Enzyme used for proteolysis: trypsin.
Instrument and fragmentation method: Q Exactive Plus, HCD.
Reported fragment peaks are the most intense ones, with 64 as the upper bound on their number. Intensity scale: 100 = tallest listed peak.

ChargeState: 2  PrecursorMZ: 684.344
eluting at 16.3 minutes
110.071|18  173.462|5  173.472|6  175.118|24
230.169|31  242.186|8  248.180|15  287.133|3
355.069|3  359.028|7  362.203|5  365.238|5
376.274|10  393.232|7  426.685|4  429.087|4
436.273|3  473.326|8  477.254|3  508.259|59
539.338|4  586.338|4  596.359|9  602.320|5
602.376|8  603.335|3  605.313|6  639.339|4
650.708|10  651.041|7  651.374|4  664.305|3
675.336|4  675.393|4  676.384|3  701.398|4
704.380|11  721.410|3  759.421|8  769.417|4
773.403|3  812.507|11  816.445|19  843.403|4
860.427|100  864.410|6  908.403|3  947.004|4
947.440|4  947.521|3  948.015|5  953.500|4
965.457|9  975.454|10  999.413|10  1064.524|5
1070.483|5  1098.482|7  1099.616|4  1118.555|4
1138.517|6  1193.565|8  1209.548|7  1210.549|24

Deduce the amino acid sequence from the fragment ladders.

The precursor sits at m/z 684.344 with charge 2+, so the neutral mass is 1366.673 Da.

From a start of water plus a proton (19.018), the y ions read from the C-terminal end:
y1 175.118: +156.100 = R
y? 664.305: +489.187 = an unread stretch
y? 860.427: +196.122 = possibly P + V (order not shown)
y? 975.454: +115.027 = D
Subtract the last y ion from the whole peptide (MH+): 392.23 = Y with the terminal +229.16

Reading from the N-terminal end, the b series starts at a proton (1.007):
b1 393.232: +392.225 = Y with the terminal +229.16
b2 508.259: +115.027 = D
b3 605.313: +97.054 = P
b4 704.380: +99.067 = V
b5 864.410: +160.030 = C(+57.02)
b6 965.457: +101.047 = T
b7 1064.524: +99.067 = V
b8 1193.565: +129.041 = E
Taking water and the last b ion from MH+ leaves 156.11 = R

matched_peptide = [+229.1629]-YDPVC[+57.0215]TVER; calculated_mass = 1366.675 Da.

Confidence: very strong
Fragment annotation: y1 = 175.118 | tag ion = 230.169 | y2-NH3 = 287.133 | a1 = 365.238 | b1 = 393.232 | b2 = 508.259 | b3 = 605.313 | y5 = 664.305 | parent-H2O^2 = 675.336 | a4 = 676.384 | b4 = 704.380 | y7-NH3 = 843.403 | y7 = 860.427 | b5 = 864.410 | b6-H2O = 947.440 | b6 = 965.457 | y8 = 975.454 | b7 = 1064.524 | b8 = 1193.565